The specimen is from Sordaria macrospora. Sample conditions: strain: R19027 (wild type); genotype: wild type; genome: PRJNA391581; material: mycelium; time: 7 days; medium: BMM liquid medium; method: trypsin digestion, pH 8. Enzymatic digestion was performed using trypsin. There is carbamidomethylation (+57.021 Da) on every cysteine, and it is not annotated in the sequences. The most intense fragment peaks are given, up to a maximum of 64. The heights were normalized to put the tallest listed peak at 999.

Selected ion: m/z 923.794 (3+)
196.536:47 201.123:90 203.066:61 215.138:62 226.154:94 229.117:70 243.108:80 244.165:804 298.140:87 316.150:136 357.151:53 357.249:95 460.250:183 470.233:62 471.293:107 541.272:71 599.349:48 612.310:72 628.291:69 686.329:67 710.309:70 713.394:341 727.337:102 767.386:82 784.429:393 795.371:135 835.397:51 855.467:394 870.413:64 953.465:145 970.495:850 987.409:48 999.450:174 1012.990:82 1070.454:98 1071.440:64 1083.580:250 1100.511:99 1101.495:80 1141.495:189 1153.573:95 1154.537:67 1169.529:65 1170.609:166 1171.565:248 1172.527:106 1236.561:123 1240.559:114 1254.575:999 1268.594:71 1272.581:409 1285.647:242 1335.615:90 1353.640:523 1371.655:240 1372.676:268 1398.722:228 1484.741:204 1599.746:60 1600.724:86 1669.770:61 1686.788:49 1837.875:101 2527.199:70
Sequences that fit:
* LASDAEAHGFTATVLDSLDAANQNLPK [very strong, 99%]
Modified residues: none | Chemical formula: C119H189N33O43 | Share of listed intensity explained: 73% | From protein: Bifunctional cytochrome P450/NADPH--P450 reductase (SMACR_07143, A0A8S8ZDS1) | Protein positions: 522-548 | Species: Sordaria macrospora | Residues the ladder does not order: L1-H8, G9-F10, A12-T13, P26-K27
What each peak is:
196.536 47 unknown
201.123 90 internal TV
203.066 61 internal SD
215.138 62 unknown
226.154 94 y(2)-H2O
229.117 70 internal LD
243.108 80 internal NQ
244.165 804 y(2)
298.140 87 internal LDS-H2O
316.150 136 internal LDS
357.151 53 internal NQN
357.249 95 y(3)
460.250 183 unknown
470.233 62 internal NQNL
471.293 107 y(4)
541.272 71 unknown
599.349 48 y(5)
612.310 72 unknown
628.291 69 unknown
686.329 67 b(14)^2+
710.309 70 unknown
713.394 341 y(6)
727.337 102 unknown
767.386 82 unknown
784.429 393 y(7)
795.371 135 b(8)
835.397 51 unknown
855.467 394 y(8)
870.413 64 unknown
953.465 145 y(9)-NH3
970.495 850 y(9)
987.409 48 unknown
999.450 174 b(10)
1012.990 82 unknown
1070.454 98 unknown
1071.440 64 unknown
1083.580 250 y(10)
1100.511 99 b(11)
1101.495 80 unknown
1141.495 189 unknown
1153.573 95 y(11)-NH3
1154.537 67 unknown
1169.529 65 unknown
1170.609 166 y(11)
1171.565 248 unknown
1172.527 106 unknown
1236.561 123 unknown
1240.559 114 unknown
1254.575 999 b(13)-H2O
1268.594 71 unknown
1272.581 409 b(13)
1285.647 242 y(12)
1335.615 90 unknown
1353.640 523 b(14)-H2O
1371.655 240 b(14)
1372.676 268 unknown
1398.722 228 y(13)
1484.741 204 b(15)
1599.746 60 b(16)
1600.724 86 unknown
1669.770 61 unknown
1686.788 49 b(17)
1837.875 101 unknown
2527.199 70 unknown